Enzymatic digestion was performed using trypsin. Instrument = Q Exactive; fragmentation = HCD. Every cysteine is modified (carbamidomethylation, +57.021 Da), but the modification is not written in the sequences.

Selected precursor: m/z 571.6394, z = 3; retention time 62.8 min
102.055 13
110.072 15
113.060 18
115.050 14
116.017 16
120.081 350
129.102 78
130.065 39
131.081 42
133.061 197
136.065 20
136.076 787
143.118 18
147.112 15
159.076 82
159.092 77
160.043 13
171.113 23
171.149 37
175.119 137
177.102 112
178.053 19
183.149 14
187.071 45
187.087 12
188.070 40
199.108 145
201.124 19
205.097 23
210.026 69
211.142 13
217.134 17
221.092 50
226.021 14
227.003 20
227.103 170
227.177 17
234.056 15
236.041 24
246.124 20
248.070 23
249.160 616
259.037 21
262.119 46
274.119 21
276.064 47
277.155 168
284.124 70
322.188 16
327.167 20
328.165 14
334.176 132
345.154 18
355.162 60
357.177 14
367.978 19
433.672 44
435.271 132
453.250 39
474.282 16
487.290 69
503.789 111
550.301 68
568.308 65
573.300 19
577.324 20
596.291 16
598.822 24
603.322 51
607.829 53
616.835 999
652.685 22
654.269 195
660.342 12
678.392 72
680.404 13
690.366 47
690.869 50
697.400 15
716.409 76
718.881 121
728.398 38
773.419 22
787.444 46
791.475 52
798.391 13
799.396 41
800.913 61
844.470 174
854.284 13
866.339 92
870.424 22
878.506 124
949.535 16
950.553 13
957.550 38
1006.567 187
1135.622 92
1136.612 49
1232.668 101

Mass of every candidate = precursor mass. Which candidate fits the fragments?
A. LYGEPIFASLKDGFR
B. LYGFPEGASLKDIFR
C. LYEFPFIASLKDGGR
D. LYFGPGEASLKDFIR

Choice B (LYGFPEGASLKDIFR).

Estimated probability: 0.99
Annotation:
mz,ion
102.06,imm. E
120.08,imm. F
131.08,internal-AS-28
136.08,imm. Y
159.08,internal-AS
175.12,y1
177.10,internal-GF-28
187.07,internal-EG
199.11,internal-PE-28
201.12,internal-SL
205.10,internal-GF
221.09,internal-YG
227.10,internal-PE
249.16,a2
277.16,b2
284.12,internal-PEG
322.19,y2
334.18,b3
355.16,internal-PEGA
435.27,y3
503.79,y9(2+)
550.30,y4
568.31,y10(2+)
573.30,b11-18(2+)
607.83,y11-18(2+)
616.84,y11(2+)
678.39,y5
690.37,y12(2+)
690.87,y12(2+) 13C
718.88,y13(2+)
791.48,y6
878.51,y7
949.54,y8
1006.57,y9
1135.62,y10
1232.67,y11